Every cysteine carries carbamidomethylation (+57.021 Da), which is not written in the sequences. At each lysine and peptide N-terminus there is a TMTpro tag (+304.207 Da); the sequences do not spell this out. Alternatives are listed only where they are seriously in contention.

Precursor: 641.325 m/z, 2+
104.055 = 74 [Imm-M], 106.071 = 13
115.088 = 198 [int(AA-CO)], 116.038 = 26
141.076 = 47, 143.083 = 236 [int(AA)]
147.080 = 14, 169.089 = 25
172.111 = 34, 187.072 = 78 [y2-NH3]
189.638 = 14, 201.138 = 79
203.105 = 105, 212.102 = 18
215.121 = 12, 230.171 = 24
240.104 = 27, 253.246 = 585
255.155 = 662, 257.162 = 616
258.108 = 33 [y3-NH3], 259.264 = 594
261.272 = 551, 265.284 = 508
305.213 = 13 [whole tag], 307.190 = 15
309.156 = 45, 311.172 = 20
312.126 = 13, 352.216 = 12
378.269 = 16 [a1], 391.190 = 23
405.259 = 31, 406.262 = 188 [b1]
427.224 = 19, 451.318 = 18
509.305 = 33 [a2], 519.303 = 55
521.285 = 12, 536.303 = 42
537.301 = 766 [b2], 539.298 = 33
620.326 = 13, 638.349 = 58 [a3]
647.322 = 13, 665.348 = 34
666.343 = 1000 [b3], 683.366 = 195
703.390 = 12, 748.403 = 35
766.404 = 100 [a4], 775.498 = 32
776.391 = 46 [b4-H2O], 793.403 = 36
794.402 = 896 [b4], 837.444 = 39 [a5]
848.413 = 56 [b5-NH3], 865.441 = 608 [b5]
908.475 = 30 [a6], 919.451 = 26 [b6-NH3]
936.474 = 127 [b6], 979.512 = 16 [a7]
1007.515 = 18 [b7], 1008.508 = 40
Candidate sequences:
1. TMEQAAAAAN: 0.99
Chemical formula: C46[13C]7H89N13[15N]2O19S
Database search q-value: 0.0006
Measured neutral mass: 1280.635 Da
Order not fixed by the main ion series: A8-N10

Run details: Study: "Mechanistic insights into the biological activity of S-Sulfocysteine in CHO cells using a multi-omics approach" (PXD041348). The sample was taken from Cricetulus griseus. Digestion: trypsin. MS/MS acquired on timsTOF Pro.